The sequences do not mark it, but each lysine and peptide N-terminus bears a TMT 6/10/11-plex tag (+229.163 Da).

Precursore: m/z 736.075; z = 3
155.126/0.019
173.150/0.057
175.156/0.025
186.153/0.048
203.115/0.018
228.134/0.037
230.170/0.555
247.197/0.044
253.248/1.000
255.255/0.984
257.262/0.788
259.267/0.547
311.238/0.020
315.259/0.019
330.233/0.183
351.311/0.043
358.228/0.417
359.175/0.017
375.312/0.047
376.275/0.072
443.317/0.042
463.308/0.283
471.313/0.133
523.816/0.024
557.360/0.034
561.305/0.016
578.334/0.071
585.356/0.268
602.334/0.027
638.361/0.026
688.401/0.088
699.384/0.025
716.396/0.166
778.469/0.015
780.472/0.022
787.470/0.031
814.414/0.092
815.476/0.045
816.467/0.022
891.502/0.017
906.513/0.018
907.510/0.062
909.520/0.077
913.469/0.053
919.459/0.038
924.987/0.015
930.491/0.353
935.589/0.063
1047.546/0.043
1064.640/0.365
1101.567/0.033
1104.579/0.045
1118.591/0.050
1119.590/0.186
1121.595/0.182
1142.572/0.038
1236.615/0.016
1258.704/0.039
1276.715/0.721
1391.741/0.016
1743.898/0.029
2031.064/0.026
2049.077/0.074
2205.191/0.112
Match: QLNMVDPDEKDSK, 99%
Calculated monoisotopic mass: 2205.1920 Da; Matched intensity: 47%; Backbone bonds with an ion: 11 of 12; From protein: thioredoxin-dependent peroxiredoxin (KIW84_072235, A0A9D4ZWX1); Position in protein: 119-131; Precursor neutral mass: 2205.203 Da; Residues whose order the peaks leave open: P7-D8
Peak assignments: {"y1": 376.275, "y2": 463.308, "y3": 578.334, "y4": 935.589, "y5": 1064.640, "y7": 1276.715, "y8": 1391.741, "y12++": 924.987, "b1": 358.228, "b2": 471.313, "b3": 585.356, "b4": 716.396, "b6": 930.491, "b8": 1142.572, "b11": 1743.898, "y3-NH3": 561.305, "y5-H2O++": 523.816, "y7-H2O": 1258.704, "b6-NH3": 913.469, "a1": 330.233, "a2": 443.317, "a3": 557.360, "a4": 688.401, "int. LNM": 359.175, "int. DEK": 602.334, "int. PDEK": 699.384, "int. PDEKD": 814.414, "cleaved tag": 230.170}

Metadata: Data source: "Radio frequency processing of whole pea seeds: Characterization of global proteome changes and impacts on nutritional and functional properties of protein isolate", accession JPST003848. Species: Lathyrus oleraceus subsp. oleraceus. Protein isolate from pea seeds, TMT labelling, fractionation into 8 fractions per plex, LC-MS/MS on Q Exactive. Digestion was done with trypsin. Source instrument: Q Exactive.